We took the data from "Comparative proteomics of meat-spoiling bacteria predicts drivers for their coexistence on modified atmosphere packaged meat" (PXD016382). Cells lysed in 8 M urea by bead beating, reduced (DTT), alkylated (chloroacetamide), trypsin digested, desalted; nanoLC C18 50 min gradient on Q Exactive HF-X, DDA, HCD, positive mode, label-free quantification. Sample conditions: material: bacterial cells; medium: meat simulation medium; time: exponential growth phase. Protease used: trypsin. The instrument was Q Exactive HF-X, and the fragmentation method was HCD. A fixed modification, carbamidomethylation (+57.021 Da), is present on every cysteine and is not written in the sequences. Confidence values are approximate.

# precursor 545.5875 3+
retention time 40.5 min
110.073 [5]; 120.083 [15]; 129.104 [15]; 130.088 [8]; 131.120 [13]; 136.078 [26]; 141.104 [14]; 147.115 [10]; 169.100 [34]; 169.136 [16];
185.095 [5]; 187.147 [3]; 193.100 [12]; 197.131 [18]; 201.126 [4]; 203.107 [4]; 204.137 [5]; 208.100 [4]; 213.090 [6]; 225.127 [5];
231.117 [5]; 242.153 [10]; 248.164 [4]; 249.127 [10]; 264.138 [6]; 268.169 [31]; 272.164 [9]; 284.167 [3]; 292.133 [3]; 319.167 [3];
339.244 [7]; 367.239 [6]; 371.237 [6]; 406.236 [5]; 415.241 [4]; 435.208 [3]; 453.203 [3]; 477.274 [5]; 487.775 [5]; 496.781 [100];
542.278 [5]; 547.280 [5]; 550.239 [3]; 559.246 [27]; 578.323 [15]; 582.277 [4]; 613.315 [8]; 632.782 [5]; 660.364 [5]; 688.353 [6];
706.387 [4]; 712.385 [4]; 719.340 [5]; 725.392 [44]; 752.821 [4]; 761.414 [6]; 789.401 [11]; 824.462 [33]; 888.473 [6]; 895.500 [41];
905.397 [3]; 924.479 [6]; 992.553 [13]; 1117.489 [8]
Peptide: LQEFPDADHFCQK
How sure: near certain
Could also be: none
Mods: only the fixed ones
Elemental formula: C72H103N19O23S
Precursor error: +12.9 ppm
Share of listed intensity explained: 18%
Backbone bonds with an ion: 8 of 12
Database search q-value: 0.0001
Source protein: TetR/AcrR family transcriptional regulator (RAK27_06385, A0AAW9JNT0)
Residues: 141-153
Neutral mass: 1633.741 Da
Residues whose order the peaks leave open: L1-Q2, P5-D6, A7-D8, C11-Q12
Marked peaks:
- 110.073: H immonium
- 120.083: F immonium
- 129.104: y1-18
- 130.088: y1-17
- 147.115: y1
- 225.127: b2-17
- 242.153: b2
- 435.208: y3
- 453.203: y7(2+)
- 550.239: y9-18(2+)
- 559.246: y9(2+)
- 582.277: y4
- 632.782: y10(2+)
- 719.340: y5
- 752.821: y12-17(2+)
- 905.397: y7
- 1117.489: y9
Likely co-fragmented peptide: VPAVFTASATK, 2+, precursor 546.32. Ions: b2 197.131, y2 248.164, b3 268.169, b4 367.239, y4 406.236, y5 477.274, y6 578.323, y7 725.392, y8 824.462, y9 895.500, y10 992.553